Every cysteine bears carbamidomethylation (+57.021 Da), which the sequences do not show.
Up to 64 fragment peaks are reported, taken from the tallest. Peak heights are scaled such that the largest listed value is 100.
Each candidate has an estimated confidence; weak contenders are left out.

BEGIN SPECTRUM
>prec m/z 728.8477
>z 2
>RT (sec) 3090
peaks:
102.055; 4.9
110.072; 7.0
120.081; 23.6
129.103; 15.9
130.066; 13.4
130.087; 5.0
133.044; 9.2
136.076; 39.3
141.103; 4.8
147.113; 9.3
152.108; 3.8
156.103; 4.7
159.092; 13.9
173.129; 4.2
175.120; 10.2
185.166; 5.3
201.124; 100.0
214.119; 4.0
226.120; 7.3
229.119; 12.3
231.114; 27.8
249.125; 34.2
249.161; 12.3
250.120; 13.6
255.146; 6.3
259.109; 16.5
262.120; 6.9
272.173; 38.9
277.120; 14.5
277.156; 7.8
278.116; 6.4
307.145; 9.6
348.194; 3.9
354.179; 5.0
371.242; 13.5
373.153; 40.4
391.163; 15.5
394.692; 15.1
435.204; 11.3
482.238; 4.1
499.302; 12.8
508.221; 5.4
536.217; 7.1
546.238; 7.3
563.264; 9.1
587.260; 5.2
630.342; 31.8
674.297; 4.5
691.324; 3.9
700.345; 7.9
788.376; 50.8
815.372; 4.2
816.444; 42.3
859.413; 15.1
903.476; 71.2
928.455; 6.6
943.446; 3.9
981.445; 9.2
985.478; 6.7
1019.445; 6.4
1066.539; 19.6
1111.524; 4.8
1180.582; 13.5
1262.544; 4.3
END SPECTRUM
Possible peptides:
  EFNYSSVMQVPR: 0.99
Formula: C64H97N17O20S
Error: -0.6 ppm
Matched intensity: 51%
Observed mass: 1455.681 Da
Residues whose order the peaks leave open: E1-F2, S6-V7
Peak identities: {"y1+": 175.120, "y2+": 272.173, "y3+": 371.242, "y4+": 499.302, "y5+": 630.342, "y7+": 816.444, "y8+": 903.476, "y9+": 1066.539, "y10+": 1180.582, "b2+": 277.120, "b3+": 391.163, "y2-NH3+": 255.146, "b2-H2O+": 259.109, "b3-H2O+": 373.153, "b4-H2O+": 536.217, "a1+": 102.055, "a2+": 249.125, "internal NY-CO": 250.120, "internal FN": 262.120, "internal NY": 278.116, "imm. F": 120.081, "imm. Y": 136.076}

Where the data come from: Proteomic stable isotope probing was used to identify active members of mouse cecal microbiota that assimilate carbon from glucose. Cecal microbiota were incubated anaerobically in deoxygenated M9 medium with 100% U-13C glucose, and proteins were analysed by metaproteomics to measure 13C incorporation. Sample details: organism: mouse cecal microbiota; treatment: 100% U-13C glucose labelling; medium: deoxygenated M9 medium with 0.3 g/L sodium thioglycolate; setting: anaerobic incubation. The proteins had been digested by trypsin. Peptides were fragmented with HCD and the spectra were recorded on Orbitrap Fusion Lumos.